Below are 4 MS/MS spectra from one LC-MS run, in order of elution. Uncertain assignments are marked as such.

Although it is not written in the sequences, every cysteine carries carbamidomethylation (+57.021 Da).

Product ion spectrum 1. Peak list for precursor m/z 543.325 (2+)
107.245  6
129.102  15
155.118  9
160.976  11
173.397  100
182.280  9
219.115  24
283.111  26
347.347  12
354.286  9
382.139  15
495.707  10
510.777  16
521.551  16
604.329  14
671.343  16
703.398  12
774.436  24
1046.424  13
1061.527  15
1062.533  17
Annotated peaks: 703.398 (y6), 774.436 (y7 +A)
Hits: {"IVVADSRVAR": 0.60}

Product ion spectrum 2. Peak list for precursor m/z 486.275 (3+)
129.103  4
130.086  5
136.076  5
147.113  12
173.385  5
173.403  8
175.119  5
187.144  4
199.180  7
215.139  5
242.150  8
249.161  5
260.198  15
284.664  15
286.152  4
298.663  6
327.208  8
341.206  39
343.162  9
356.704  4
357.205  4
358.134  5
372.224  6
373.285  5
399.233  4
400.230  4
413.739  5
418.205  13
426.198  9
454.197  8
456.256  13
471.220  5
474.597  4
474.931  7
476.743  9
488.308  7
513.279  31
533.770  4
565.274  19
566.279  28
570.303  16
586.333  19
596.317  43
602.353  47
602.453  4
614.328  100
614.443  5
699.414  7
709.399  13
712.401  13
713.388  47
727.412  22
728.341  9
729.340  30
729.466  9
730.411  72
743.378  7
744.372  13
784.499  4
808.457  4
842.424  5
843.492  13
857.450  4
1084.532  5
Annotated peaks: 147.113 (y1 +K), 260.198 (y2 +L), 373.285 (y3 +I), 187.144 (y3^2), 488.308 (y4 +D), 602.353 (y5 +N), 730.411 (y6 +Q), 843.492 (y7 +L), 586.333 (y11^2), 286.152 (b2 +RE), 399.233 (b3 +L), 456.256 (b4 +G), 513.279 (b5 +G), 614.328 (b6 +T), 727.412 (b7 +L), 1084.532 (b10 +QND), 129.103 (y1-H2O), 130.086 (y1-NH3), 712.401 (y6-H2O), 713.388 (y6-NH3), 356.704 (y6-H2O^2), 413.739 (y7-NH3^2), 596.317 (b6-H2O), 298.663 (b6-H2O^2), 709.399 (b7-H2O), 476.743 (b9-NH3^2), 533.770 (b10-H2O^2), 699.414 (a7), 215.139 (int(TL)), 242.150 (int(LQ)), 343.162 (int(NDI)), 358.134 (int(QND)), 471.220 (int(LQND))
Hits: {"RELGGTLQNDILK": 0.99}
Cleavages seen: 11 of 12; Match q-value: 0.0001; Order taken from the database: R1-E2

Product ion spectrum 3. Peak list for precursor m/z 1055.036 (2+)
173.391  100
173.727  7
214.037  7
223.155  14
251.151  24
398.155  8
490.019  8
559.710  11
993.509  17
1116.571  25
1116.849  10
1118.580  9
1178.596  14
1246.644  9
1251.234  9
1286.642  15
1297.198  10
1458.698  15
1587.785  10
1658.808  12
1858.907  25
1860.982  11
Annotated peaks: 1116.571 (y10), 1458.698 (y14), 1587.785 (y15 +E), 1658.808 (y16 +A), 1858.907 (y18 +TV), 251.151 (b2 +HI), 993.509 (b10), 223.155 (a2)
Hits: {"HITVAEGDGIGPEIMEATLR": 0.90}
Cleavages seen: 5 of 19; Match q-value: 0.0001; Order taken from the database: H1-I2, T3-V4, G7-I10, G11-R20

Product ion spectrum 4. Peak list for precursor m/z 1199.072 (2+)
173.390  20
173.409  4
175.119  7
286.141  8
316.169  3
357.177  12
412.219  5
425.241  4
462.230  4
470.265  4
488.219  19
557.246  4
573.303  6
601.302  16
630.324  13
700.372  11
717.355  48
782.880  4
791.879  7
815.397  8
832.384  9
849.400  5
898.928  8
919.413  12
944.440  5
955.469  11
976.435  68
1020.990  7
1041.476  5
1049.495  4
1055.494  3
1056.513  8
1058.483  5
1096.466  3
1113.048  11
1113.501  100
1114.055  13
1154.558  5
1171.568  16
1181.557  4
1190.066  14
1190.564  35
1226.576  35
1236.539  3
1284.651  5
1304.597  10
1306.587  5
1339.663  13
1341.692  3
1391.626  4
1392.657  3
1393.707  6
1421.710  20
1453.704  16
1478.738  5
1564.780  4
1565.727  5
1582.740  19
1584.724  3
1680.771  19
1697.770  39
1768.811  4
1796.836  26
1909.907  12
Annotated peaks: 175.119 (y1 +R), 462.230 (y4 +SAE), 630.324 (y6 +PA), 717.355 (y7 +S), 832.384 (y8 +D), 919.413 (y9 +S), 976.435 (y10 +G), 1113.501 (y11 +H), 557.246 (y11^2), 1226.576 (y12 +I), 1339.663 (y13 +L), 1453.704 (y14 +N), 1582.740 (y15 +E), 791.879 (y15^2), 1697.770 (y16 +D), 849.400 (y16^2), 1796.836 (y17 +V), 898.928 (y17^2), 1909.907 (y18 +L), 955.469 (y18^2), 1020.990 (y19^2 +M), 1056.513 (y20^2 +A), 1113.048 (y21^2 +L), 286.141 (b3 +GDL), 357.177 (b4 +A), 488.219 (b5 +M), 601.302 (b6 +L), 700.372 (b7 +V), 815.397 (b8 +D), 944.440 (b9 +E), 1058.483 (b10 +N), 1171.568 (b11 +L), 1284.651 (b12 +I), 1421.710 (b13 +H), 1478.738 (b14 +G), 1680.771 (b16 +SD), 1096.466 (y11-NH3), 1565.727 (y15-NH3), 782.880 (y15-H2O^2), 1190.066 (precursor-H2O^2), 1190.564 (precursor-NH3^2), 316.169 (int(LAM)), 470.265 (int(ENLI))
Hits: {"GDLAMLVDENLIHGSDSPASAER": 0.99}
Cleavages seen: 18 of 22; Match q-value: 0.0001; Order taken from the database: G1-D2, P18-A19, S20-E22

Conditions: The sample under study is from Ferrimicrobium acidiphilum DSM 19497. Recorded for this sample: run type: fraction series; strain: DSM 19497; material: cells; fraction: basic reverse phase fraction 08. Proteins were subjected to digestion with trypsin. Instrument: Orbitrap Fusion (fragmentation by HCD).